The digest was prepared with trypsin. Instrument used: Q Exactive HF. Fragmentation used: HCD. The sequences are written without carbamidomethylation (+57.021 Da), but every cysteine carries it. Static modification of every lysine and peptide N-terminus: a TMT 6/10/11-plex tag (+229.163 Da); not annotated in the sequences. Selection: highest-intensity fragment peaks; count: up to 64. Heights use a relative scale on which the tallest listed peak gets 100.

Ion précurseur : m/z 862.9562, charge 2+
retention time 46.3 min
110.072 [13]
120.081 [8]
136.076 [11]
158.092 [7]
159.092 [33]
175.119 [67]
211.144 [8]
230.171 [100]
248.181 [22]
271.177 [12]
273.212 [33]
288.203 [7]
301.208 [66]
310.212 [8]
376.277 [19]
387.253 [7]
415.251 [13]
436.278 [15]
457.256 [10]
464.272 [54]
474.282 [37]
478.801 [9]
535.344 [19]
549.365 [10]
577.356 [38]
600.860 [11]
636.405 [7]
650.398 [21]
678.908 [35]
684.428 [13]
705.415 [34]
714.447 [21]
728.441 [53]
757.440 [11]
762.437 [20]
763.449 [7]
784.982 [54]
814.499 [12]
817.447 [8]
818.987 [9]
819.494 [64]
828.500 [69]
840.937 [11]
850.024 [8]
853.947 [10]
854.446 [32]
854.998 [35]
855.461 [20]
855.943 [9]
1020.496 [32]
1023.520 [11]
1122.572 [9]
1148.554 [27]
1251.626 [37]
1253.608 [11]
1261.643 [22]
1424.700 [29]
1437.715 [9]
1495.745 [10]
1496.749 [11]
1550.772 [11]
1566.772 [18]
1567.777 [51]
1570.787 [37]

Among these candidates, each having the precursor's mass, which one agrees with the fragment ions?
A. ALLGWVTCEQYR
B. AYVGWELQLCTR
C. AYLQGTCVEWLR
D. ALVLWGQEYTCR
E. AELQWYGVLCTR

Final answer: C, AYLQGTCVEWLR. Matched ions (b and y): 4 for A, 6 for B, 15 for C, 4 for D and 4 for E.

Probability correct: 99%
Annotated peaks: y1 = 175.119; y2 = 288.203; y3 = 474.282; y8 = 1020.496; y9 = 1148.554; y10 = 1261.643; y11 = 1424.700; b1 = 301.208; b2 = 464.272; b3 = 577.356; b4 = 705.415; b5 = 762.437; b7 = 1023.520; b9 = 1251.626; b10 = 1437.715; y1-NH3 = 158.092; y2-NH3 = 271.177; y3-NH3 = 457.256; a1 = 273.212; a2 = 436.278; a3 = 549.365; p-H2O++ = 853.947; p-NH3++ = 854.446; Y immonium = 136.076; W immonium = 159.092; whole tag = 230.171